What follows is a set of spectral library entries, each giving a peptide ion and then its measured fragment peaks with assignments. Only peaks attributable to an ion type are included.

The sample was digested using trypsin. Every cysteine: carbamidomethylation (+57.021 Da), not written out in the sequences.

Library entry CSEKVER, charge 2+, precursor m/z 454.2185
102.055 [5] [Imm-E]
112.087 [7] [Imm-R-NH3]
133.043 [79] [a1]
158.093 [10] [y1-NH3]
175.119 [77] [y1]
201.124 [10] [internal-VE-CO]
220.075 [57] [a2]
229.119 [7] [internal-VE]
230.059 [6] [b2-H2O]
240.134 [19] [internal-EK-H2O]
248.070 [16] [b2]
258.145 [13] [internal-EK]
287.135 [15] [y2-NH3]
304.161 [27] [y2]
327.166 [7] [internal-SEK-H2O]
345.177 [5] [internal-SEK]
386.203 [12] [y3-NH3]
403.230 [45] [y3]
445.214 [4] [precursor-H2O^2]
642.356 [7] [y5-H2O]
660.368 [100] [y5]
729.388 [8] [y6-H2O]
747.400 [66] [y6]
Chance of being right: 98%